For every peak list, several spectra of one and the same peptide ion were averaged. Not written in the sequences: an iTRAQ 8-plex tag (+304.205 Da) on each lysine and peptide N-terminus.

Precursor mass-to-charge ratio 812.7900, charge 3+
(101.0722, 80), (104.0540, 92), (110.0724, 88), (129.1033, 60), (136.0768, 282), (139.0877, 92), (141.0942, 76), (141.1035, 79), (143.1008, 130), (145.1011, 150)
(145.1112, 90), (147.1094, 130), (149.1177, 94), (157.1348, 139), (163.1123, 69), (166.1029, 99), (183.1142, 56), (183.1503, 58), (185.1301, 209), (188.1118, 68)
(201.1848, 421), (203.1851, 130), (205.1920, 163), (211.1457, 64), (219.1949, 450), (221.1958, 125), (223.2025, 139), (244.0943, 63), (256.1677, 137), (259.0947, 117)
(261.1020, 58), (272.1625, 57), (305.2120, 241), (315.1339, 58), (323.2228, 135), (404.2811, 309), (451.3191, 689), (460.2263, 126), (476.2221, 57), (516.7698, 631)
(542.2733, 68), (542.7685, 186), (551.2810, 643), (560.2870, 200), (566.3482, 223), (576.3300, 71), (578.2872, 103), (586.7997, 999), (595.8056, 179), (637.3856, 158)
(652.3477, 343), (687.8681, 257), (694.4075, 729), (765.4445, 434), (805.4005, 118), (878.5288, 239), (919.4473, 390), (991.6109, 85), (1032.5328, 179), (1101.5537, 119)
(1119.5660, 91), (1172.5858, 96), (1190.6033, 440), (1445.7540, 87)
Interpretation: VGDNDNLSALAAILAGADK
ID confidence: 99%
Other possibilities: none close
Intensity explained: 39% | Protein's organism: Escherichia coli
Ion assignments: 244.0943 int(GAD), 256.1677 int(ALA), 272.1625 int(LSA), 305.2120 whole tag, 315.1339 int(AGAD), 404.2811 b(1), 451.3191 y(1), 566.3482 y(2), 576.3300 b(3), 637.3856 y(3), 694.4075 y(4), 765.4445 y(5), 805.4005 b(5), 878.5288 y(6), 919.4473 b(6), 991.6109 y(7), 1032.5328 b(7), 1101.5537 b(8)-H2O, 1119.5660 b(8), 1172.5858 b(9)-H2O, 1190.6033 b(9), 1445.7540 b(12)

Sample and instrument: The sample material stems from Escherichia coli. Note that fragmentation was by HCD.